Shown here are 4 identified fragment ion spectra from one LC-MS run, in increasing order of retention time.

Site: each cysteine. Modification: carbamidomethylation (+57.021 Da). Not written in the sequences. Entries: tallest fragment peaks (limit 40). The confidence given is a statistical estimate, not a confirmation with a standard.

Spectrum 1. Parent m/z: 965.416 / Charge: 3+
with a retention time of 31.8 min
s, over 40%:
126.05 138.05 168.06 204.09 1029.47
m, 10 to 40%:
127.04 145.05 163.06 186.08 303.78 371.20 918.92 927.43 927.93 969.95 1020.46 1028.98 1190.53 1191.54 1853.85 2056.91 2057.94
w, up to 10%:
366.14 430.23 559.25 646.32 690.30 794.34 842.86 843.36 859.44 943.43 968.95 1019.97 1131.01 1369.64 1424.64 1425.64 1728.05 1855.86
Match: LTNTSFSEDFQNVHSK carrying about 1038 Da of N-glycan of unsettled composition, taking the precursor as the M+2 isotope peak [high]
Explained peaks:
204.09: HexNAc oxonium
138.05: HexNAc fragment oxonium
168.06: HexNAc-2H2O oxonium
927.93: Y0++ iso1
1028.98: Y1++
927.43: Y0++
186.08: HexNAc-H2O oxonium
371.20: y3
1191.54: y10 iso1
1190.53: y10
1853.85: Y0
366.14: HexHexNAc oxonium
430.23: b4
1425.64: y12 iso1
1424.64: y12
646.32: b6-H2O
859.44: y7

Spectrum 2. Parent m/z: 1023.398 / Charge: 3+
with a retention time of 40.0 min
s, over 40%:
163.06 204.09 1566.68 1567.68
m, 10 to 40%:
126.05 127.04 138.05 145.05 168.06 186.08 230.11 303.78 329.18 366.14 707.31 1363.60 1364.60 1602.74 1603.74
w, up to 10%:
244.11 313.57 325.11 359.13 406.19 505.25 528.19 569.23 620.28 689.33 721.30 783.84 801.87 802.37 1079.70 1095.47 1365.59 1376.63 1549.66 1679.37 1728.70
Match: GWDIN[Glycan:HexNAc2Hex8]ASDVACR via the M+2 peak [high]
Explained peaks:
204.09: HexNAc oxonium
1567.68: Y1 iso1
1566.68: Y1
138.05: HexNAc fragment oxonium
168.06: HexNAc-2H2O oxonium
366.14: HexHexNAc oxonium
186.08: HexNAc-H2O oxonium
1364.60: Y0 iso1
1363.60: Y0
707.31: y6
783.84: Y1++
359.13: b3
528.19: Hex2HexNAc oxonium
406.19: y3
244.11: b2
569.23: b5-NH3
620.28: y5
505.25: y4

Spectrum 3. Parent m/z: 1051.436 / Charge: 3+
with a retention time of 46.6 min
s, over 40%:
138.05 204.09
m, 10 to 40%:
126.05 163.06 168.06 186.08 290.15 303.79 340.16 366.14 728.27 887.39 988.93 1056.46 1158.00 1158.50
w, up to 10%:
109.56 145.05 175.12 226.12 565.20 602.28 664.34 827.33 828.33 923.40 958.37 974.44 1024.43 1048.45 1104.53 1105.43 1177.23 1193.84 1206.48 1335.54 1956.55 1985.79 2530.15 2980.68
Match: GPNAPQVNQTFMVYCDDR, glycosylated (about 1038 Da of glycan, composition uncertain), taking the precursor as the M+2 isotope peak [high]
Explained peaks:
204.09: HexNAc oxonium
138.05: HexNAc fragment oxonium
168.06: HexNAc-2H2O oxonium
728.27: y5
1158.50: Y1++ iso1
1056.46: Y0++
1158.00: Y1++
186.08: HexNAc-H2O oxonium
366.14: HexHexNAc oxonium
340.16: b4
290.15: y2
565.20: y4
827.33: y6
1206.48: y9
958.37: y7
664.34: b7
1105.43: y8
226.12: internal PQ
175.12: y1

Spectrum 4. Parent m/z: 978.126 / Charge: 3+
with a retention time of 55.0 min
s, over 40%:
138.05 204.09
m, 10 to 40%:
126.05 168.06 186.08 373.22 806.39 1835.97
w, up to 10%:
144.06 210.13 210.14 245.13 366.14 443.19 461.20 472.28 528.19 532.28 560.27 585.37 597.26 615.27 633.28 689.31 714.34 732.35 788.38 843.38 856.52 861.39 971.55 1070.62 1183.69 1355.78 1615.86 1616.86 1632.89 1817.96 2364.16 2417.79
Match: YN[Glycan:HexNAc4Hex3]ATLVDGTLLVPTR via the M+1 peak [high]
Explained peaks:
204.09: HexNAc oxonium
138.05: HexNAc fragment oxonium
168.06: HexNAc-2H2O oxonium
1835.97: Y1
186.08: HexNAc-H2O oxonium
373.22: y3
366.14: HexHexNAc oxonium
144.06: HexNAc fragment oxonium
1632.89: Y0
856.52: y8
1070.62: y10
971.55: y9
472.28: y4
528.19: Hex2HexNAc oxonium
1183.69: y11
585.37: y5
1355.78: y13

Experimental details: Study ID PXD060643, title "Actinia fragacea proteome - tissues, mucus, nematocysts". The sample under study is from Actinia fragacea. Sample conditions: extract: SDT buffer protein extract, trypsin digest. Digestion was done with trypsin. The measurements used Q Exactive HF as the mass spectrometer and HCD for fragmentation.